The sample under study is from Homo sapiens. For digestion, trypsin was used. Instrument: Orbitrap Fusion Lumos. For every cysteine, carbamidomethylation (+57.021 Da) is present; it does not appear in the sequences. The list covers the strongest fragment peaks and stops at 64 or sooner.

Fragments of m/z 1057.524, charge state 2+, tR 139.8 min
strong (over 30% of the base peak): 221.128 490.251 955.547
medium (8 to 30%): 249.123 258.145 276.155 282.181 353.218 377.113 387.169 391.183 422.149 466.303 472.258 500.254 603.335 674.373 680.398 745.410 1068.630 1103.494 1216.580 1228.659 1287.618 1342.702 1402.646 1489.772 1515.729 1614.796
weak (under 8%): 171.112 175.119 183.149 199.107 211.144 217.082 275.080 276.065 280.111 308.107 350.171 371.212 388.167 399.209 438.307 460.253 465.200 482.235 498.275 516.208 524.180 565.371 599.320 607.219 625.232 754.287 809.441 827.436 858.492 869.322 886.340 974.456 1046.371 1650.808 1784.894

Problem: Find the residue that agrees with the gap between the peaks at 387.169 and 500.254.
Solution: Measured gap 113.085 versus residue mass 113.084: a match to leucine or isoleucine (L/I).

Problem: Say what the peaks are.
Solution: y1 +R = 175.12, y4 +GIN(deam) = 460.25, y8 = 974.46, y9 +E = 1103.49, y10 +L = 1216.58, y11 +A = 1287.62, y12 +D = 1402.65, y13 +L = 1515.73, y14 +V = 1614.80, y16 +GI = 1784.89, b2 +TP = 199.11, b4 +MG = 387.17, b5 +I = 500.25, b6 +V = 599.32, b8 +LD = 827.44, a2 = 171.11, a5 = 472.26, internal PMGI = 399.21, internal PMGIV = 498.28

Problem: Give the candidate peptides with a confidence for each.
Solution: TPMGIVLDALEQQEEGIN(deam)R, strong